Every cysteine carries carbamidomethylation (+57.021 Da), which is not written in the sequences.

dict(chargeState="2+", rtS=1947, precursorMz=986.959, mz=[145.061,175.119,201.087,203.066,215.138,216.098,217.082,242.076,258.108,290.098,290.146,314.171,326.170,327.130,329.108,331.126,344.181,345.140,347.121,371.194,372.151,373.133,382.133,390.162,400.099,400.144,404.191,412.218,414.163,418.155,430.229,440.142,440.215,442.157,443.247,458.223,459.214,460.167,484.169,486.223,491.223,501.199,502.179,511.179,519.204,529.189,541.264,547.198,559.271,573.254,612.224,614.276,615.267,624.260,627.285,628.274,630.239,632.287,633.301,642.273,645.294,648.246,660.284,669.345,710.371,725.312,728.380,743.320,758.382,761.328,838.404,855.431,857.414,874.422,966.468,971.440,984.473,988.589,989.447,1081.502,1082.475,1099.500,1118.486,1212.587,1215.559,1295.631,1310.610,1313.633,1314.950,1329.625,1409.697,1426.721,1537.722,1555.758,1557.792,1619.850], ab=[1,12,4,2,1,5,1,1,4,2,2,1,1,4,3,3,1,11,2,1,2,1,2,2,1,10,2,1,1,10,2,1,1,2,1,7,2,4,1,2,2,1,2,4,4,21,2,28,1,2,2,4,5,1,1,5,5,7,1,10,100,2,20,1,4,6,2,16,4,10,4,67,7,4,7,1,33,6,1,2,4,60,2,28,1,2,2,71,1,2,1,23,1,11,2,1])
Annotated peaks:
ion	m/z
y_1+ +R	175.12
y_2+ +D	290.15
y_3+ +N	404.19
y_4+ +S	491.22
y_6+ +PG	645.29
y_7+ +L	758.38
y_8+ +P	855.43
y_9+ +E	984.47
y_10+ +D	1099.50
y_11+ +I	1212.59
y_12+ +T	1313.63
y_13+ +I	1426.72
y_14+ +E	1555.76
b_2+ +SD	203.07
b_3+ +S	290.10
b_4+ +G	347.12
b_5+ +A	418.16
b_6+ +E	547.20
b_7+ +I	660.28
b_8+ +T	761.33
b_9+ +I	874.42
b_10+ +D	989.45
b_11+ +E	1118.49
y_6-H2O+	627.29
y_6-NH3+	628.27
y_8-NH3+	838.40
y_9-H2O+	966.47
y_10-H2O+	1081.50
y_10-NH3+	1082.48
y_12-H2O+	1295.63
y_13-NH3+	1409.70
b_4-H2O+	329.11
b_5-H2O+	400.14
b_6-H2O+	529.19
b_7-H2O+	642.27
b_8-H2O+	743.32
b_10-H2O+	971.44
b_13-H2O+	1310.61
a_5+	390.16
a_6+	519.20
a_7+	632.29
internal SG	145.06
internal AE	201.09
internal IT	215.14
internal SGA	216.10
internal GAE	258.11
internal AEI	314.17
internal EIT-H2O	326.17
internal DSGA	331.13
internal EIT	344.18
internal SGAE	345.14
internal GAEI	371.19
internal ITID	443.25
Suggested sequence: SDSGAEITIDEPLPGSNDR
Confidence: confident, 99%
Chemical formula: C80H129N23O35
Matched intensity: 86%
Bonds covered: 16 of 18

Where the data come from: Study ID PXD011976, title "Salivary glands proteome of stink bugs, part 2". Sample from Nezara viridula. The sample: material: salivary glands; sex and stage: mature female; extract: soluble protein extract, trypsin digest. Enzyme used for proteolysis: trypsin. These spectra were measured on Q Exactive Plus.